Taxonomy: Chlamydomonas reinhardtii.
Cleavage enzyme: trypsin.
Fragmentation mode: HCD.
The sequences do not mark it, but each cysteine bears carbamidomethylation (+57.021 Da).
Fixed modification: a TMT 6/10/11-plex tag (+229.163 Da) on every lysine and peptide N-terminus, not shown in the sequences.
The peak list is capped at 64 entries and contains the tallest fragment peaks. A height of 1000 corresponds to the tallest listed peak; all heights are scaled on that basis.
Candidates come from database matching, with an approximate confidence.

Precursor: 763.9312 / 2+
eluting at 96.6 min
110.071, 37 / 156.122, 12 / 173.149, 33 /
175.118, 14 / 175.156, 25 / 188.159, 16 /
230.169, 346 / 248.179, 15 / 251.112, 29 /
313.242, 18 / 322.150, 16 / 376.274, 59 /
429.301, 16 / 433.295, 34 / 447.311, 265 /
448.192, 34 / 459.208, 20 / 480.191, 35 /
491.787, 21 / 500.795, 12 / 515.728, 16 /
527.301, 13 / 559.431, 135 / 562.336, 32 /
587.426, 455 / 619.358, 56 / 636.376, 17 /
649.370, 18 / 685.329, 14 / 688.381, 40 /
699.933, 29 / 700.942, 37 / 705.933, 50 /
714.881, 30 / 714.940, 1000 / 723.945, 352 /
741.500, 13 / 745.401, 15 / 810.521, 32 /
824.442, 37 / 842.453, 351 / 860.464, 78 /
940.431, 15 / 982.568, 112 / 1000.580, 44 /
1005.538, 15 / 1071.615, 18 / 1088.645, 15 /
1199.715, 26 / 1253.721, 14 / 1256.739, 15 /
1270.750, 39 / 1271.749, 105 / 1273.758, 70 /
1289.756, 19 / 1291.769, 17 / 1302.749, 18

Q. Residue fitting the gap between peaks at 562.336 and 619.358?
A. The difference is 57.022, which corresponds to glycine (G), residue mass 57.021.

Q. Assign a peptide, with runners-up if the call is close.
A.
1. KPGS(ph)GDAK | 99%

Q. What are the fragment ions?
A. y_1 376.274, y_2 447.311, y_3 562.336, y_4 619.358, y_7 940.431, b_1 587.426, b_3 741.500, y_2-H2O 429.301, y_5-H3PO4 688.381, y_6-H3PO4 745.401, y_7-H3PO4 842.453, b_4-H3PO4 810.521, b_6-H3PO4 982.568, b_6-H3PO4++ 491.787, b_7-H3PO4++ 527.301, a_1 559.431, p-H3PO4++ 714.940, tag ion 230.169

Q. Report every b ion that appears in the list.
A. b1 and b3.

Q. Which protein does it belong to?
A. Flagellar associated protein (CHLRE_05g238280v5, A0A2K3DSZ7), residues 85 to 92.

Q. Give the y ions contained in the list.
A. y1, y2, y3, y4 and y7.

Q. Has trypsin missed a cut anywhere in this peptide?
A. None.